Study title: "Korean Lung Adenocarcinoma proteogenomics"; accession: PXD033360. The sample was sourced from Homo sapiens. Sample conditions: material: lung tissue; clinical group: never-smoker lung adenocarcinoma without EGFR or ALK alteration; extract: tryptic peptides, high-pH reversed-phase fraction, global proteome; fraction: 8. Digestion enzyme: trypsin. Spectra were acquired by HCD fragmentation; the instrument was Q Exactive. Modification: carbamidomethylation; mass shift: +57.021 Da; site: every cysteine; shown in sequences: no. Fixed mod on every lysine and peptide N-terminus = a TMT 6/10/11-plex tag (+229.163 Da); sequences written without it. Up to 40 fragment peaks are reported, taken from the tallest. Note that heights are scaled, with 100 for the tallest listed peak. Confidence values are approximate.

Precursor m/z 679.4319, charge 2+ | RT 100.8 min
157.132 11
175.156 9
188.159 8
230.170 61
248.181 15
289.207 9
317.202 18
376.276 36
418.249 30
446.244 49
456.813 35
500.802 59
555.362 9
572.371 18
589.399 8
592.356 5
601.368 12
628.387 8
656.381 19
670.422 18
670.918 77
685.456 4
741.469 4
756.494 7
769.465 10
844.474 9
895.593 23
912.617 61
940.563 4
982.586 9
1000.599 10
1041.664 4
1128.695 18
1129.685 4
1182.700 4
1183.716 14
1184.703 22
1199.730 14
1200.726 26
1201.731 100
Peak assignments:
| m/z | ion |
|---|---|
| 376.276 | y(1) |
| 589.399 | y(3) |
| 912.617 | y(6) |
| 456.813 | y(6)^2 |
| 1041.664 | y(7) |
| 317.202 | b(1) |
| 446.244 | b(2) |
| 656.381 | b(4) |
| 769.465 | b(5) |
| 982.586 | b(7) |
| 572.371 | y(3)-NH3 |
| 685.456 | y(4)-NH3 |
| 895.593 | y(6)-NH3 |
| 289.207 | a(1) |
| 418.249 | a(2) |
| 628.387 | a(4) |
| 741.469 | a(5) |
| 670.422 | parent-H2O^2 |
| 670.918 | parent-NH3^2 |
| 230.170 | tag ion |
Candidates, best first: {"SEPLIGRK": 0.98}
Modifications: only the fixed ones
Mass error: -0.2 ppm
Share of listed intensity explained: 58%
Backbone bonds with an ion: 5 of 7
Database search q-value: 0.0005
Source protein: Fibronectin (FN1, P02751)
Protein's organism: Homo sapiens
Observed mass: 1356.849 Da
Residues whose order the peaks leave open: P3-L4, G6-R7